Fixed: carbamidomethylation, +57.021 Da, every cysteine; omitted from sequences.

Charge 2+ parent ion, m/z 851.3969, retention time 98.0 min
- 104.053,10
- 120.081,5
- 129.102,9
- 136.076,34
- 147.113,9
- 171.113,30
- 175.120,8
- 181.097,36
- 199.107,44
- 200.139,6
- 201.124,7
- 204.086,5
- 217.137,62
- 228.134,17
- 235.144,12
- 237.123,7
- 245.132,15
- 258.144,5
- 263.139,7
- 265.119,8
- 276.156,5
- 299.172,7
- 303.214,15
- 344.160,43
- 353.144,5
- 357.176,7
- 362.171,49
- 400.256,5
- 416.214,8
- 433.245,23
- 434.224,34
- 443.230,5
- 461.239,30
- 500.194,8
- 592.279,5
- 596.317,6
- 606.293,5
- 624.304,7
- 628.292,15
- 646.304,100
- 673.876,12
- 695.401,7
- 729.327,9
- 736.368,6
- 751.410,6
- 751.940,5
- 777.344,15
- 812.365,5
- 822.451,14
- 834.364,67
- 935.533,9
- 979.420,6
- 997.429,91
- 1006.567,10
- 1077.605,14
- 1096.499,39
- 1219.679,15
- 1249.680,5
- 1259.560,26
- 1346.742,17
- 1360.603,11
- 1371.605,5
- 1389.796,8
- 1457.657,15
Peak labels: y1 +K = 147.113; y2 +E = 276.156; y4 +GT = 434.224; y6 +PD = 646.304; y7 +M = 777.344; y8 +G = 834.364; y9 +Y = 997.429; y10 +V = 1096.499; y11 +Y = 1259.560; y12 +T = 1360.603; y13 +P = 1457.657; y13(2+) = 729.327; b2 +ML = 245.132; b4 +PT = 443.230; b5 +Y = 606.293; y1-18 = 129.102; y2-18 = 258.144; y4-18 = 416.214; y6-18 = 628.292; y9-18 = 979.420; a2 = 217.137; int. PT-28 = 171.113; int. PT-18 = 181.097; int. PT = 199.107; int. YV-28 = 235.144; int. TY-28 = 237.123; int. YV = 263.139; int. TY = 265.119; int. PTY-18 = 344.160; int. PTY = 362.171; int. PTYV = 461.239; int. PDGTE = 500.194; int. PTYVY = 624.304; imm M = 104.053; imm Y = 136.076
ID: MLPTYVYGMPDGTEK
P(correct): 0.99
PTMs: none
Formula: C76H116N16O24S2
Theoretical neutral mass: 1700.7790 Da
Error: +0.2 ppm
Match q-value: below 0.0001
Stretches of unproven order: M1-L2, P10-D11, G12-T13

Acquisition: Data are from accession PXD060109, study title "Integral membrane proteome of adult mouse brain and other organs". The material is from Mus musculus. Conditions of this sample: genotype: wild type; material: intestine; extract: integral membrane fraction (carbonate-extracted); time: adult. Proteins were subjected to digestion with trypsin.